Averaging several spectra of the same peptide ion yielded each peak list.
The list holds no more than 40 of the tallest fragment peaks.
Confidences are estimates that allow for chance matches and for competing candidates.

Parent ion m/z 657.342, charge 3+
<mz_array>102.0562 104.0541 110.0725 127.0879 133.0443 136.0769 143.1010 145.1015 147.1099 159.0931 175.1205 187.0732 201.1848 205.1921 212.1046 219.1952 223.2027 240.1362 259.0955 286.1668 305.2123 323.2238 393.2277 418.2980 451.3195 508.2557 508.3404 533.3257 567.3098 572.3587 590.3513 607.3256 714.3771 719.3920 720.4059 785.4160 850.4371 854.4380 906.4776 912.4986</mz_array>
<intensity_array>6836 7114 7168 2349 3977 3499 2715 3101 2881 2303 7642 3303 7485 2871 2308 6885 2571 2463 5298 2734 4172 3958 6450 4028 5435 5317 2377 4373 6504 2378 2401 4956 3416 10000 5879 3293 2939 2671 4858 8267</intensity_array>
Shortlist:
1) (itraq8)-FDFAC(cam)LPNEGVGLAR	90%
Modified residues: an iTRAQ 8-plex tag on the N-terminus and carbamidomethylation on C5; Calculated mass: 1969.0034 Da; Explained intensity: 26%; Backbone bonds with an ion: 6 of 14; Organism: Escherichia coli; Order taken from the database: F1-D2, C5-L6, P7-E9, G10-A14
Ion assignments: y9 = 912.4986, y1 = 175.1205, Imm-E = 102.0562, b2 = 567.3098, cleaved tag = 305.2123, Imm-C(cam) = 133.0443, b3 = 714.3771, b4 = 785.4160, y6 = 572.3587

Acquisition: The sample was prepared from Escherichia coli. Acquired with HCD fragmentation.